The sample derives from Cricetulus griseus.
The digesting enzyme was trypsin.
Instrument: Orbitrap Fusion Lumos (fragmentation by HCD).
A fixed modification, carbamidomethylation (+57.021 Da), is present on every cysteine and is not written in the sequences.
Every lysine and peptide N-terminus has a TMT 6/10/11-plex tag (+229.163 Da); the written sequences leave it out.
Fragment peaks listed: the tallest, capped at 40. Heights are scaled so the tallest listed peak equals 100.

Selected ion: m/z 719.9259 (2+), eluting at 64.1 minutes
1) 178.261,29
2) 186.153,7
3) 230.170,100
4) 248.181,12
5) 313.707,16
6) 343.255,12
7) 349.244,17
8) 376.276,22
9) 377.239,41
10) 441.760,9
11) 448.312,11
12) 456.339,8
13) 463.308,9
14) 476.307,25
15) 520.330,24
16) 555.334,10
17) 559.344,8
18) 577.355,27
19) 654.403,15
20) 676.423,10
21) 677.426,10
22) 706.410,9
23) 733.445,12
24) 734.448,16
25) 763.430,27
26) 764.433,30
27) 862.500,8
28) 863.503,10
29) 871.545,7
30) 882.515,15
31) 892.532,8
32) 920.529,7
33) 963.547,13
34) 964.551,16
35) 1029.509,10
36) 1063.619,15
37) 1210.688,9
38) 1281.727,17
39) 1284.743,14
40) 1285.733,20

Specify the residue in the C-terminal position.
K, that is, lysine.

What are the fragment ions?
376.276 y1 +K
463.308 y2 +S
520.330 y3 +G
706.410 y4 +W
763.430 y5 +G
862.500 y6 +V
963.547 y7 +T
377.239 b1 +F
476.307 b2 +V
577.355 b3 +T
676.423 b4 +V
733.445 b5 +G
559.344 b3-H2O
349.244 a1
448.312 a2
230.170 cleaved tag

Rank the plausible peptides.
FVTVGWGSK [very strong, 99%]

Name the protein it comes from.
Elongator complex protein 1 (Elp1, G3H9F5), residues 158 to 166.